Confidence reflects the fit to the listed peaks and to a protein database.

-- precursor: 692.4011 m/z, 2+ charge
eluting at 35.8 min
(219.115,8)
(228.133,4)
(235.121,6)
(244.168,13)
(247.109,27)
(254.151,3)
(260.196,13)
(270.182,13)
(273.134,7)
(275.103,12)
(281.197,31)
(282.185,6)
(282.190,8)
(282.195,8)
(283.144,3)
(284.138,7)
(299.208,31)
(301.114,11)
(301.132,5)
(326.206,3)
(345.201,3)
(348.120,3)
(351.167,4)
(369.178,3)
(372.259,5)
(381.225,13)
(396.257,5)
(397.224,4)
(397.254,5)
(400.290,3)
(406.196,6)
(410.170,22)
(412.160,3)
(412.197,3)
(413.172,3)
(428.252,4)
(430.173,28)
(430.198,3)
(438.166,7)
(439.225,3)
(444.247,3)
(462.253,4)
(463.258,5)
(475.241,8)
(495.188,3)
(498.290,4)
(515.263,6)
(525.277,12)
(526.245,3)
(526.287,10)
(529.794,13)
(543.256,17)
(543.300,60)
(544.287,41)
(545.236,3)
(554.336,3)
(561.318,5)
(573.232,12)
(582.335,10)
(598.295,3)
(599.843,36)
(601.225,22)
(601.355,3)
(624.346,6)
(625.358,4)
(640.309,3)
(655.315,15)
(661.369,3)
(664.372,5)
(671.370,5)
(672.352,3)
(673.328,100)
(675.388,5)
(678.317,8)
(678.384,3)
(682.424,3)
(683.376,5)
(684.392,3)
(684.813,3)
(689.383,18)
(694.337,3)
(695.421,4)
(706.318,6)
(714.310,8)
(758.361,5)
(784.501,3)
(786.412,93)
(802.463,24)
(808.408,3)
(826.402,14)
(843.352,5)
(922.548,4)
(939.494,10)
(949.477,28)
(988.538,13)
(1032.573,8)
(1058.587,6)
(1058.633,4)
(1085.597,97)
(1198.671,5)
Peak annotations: y2 = 260.196, y4 = 462.253, y5 = 561.318, y6 = 689.383, y6++ = 345.201, y7 = 802.463, y8 = 988.538, y9 = 1085.597, y9++ = 543.300, y10 = 1198.671, y10++ = 599.843, b3 = 299.208, b4 = 396.257, b5 = 582.335, b6 = 695.421, b8 = 922.548, y4-H2O = 444.247, y6-H2O = 671.370, y6-NH3 = 672.352, b3-H2O = 281.197, b3-NH3 = 282.185, int. LPW = 397.224, int. PWIQ = 525.277, int. PWIQV = 624.346
ID: GKLPWIQVSDLK
Match confidence: confident
Molecular formula: C65H106N16O17
Calculated monoisotopic mass: 1382.7922 Da
Neutral mass: 1382.788 Da

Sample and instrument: The sample was sourced from Flavobacterium sp. F52. The sample: strain: DSM2064 (UW101); material: whole cells; medium: minimal A medium with glucose. Protease for the digest: trypsin. Source instrument: Orbitrap Fusion.